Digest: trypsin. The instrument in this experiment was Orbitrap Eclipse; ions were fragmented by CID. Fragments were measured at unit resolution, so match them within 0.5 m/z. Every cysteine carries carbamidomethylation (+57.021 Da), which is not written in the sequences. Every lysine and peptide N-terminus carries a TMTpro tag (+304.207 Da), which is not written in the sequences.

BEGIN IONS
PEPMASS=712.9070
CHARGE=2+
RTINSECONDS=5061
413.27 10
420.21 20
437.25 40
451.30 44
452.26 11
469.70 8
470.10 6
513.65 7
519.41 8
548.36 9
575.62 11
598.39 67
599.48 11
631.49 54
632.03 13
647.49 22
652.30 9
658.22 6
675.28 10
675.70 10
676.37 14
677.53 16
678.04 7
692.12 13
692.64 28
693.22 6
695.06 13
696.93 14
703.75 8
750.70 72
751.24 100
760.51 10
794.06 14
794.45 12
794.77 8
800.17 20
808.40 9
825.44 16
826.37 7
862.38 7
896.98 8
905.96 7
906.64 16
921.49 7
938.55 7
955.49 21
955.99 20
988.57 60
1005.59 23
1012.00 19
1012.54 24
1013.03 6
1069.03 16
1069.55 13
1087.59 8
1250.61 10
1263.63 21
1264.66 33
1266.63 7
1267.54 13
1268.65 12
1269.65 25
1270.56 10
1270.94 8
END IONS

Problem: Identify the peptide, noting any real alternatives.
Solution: DVGALLDVYR (0.99)

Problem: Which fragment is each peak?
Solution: b7 = 988.57; y3 = 437.25; y9 = 1005.59; b4 = 647.49; b1 = 420.21; y8 = 906.64; b8-18 = 1069.55; b5 = 760.51; b9 = 1250.61; a3 = 548.36; b8 = 1087.59; b2 = 519.41

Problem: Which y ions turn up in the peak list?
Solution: y3, y8 and y9.

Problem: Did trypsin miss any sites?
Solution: No.